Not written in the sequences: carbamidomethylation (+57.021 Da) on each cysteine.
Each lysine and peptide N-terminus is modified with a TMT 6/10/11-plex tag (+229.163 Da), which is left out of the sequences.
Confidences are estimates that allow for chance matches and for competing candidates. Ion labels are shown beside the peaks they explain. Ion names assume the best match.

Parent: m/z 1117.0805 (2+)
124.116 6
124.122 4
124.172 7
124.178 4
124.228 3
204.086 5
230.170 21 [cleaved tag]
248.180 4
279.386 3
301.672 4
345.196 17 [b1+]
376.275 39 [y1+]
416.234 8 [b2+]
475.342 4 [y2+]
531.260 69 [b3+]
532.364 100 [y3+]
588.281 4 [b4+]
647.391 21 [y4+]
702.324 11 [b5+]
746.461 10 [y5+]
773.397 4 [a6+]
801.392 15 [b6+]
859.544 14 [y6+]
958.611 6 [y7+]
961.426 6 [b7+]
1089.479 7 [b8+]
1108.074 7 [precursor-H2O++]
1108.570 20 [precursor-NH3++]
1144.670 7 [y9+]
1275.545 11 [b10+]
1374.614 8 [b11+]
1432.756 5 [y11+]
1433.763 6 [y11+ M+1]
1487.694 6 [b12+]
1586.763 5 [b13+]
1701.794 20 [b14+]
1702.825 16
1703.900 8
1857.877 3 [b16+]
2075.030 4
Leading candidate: DAN(+0.98)GNVCQGEVLVDGVK (prob. 0.99)
PTMs: deamidation on N3
Molecular formula: C88[13C]8H159N23[15N]2O33S
Theoretical neutral mass: 2232.1462 Da
Error: +0.1 ppm
Order not shown by the fragments: G9-E10

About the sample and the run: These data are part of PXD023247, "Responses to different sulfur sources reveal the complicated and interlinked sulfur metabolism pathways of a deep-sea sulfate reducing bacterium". Organism(s): Oceanidesulfovibrio marinus. Recorded for this sample: run type: fraction series; strain: CS1; material: cells. Digestion protease: trypsin. The peptide ions were fragmented by HCD; the mass spectrometer was Q Exactive Plus.